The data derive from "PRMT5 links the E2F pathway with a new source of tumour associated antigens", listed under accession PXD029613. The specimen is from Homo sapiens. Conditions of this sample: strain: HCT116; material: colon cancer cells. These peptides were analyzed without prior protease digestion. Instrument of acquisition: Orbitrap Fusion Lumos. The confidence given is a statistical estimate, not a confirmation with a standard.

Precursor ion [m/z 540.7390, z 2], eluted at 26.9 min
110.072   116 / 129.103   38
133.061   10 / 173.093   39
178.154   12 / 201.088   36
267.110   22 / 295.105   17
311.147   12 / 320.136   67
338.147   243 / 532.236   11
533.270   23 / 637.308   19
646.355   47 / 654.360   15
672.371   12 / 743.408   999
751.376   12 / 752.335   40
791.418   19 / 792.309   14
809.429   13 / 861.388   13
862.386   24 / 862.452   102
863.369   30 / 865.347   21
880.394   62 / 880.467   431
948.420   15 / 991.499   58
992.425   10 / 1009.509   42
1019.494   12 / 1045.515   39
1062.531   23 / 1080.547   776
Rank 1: AEQDNRFSN
P(correct): 90%
Calculated monoisotopic mass: 1079.4632 Da; Error: +0.2 ppm; Backbone bonds with an ion: 5 of 8; Protein: Serine/arginine repetitive matrix protein 1 (SRRM1, Q8IYB3); Organism: Homo sapiens; Neutral mass: 1079.463 Da; Residues whose order the peaks leave open: A1-E2, N5-F7
Ion assignments:
- y1, 133.061
- y5, 637.308
- y6, 752.335
- y7, 880.394
- b2, 201.088
- b7, 861.388
- b8, 948.420
- y7-H2O, 862.386
- y7-NH3, 863.369
- a2, 173.093
Likely also present: AEHPLSRAEA, charge 2, m/z 540.78; its peaks: b3 338.147, y5 533.270, y6 646.355, y7 743.408, b7 791.418, b8 862.452, y8 880.467, b9 991.499, y9 1009.509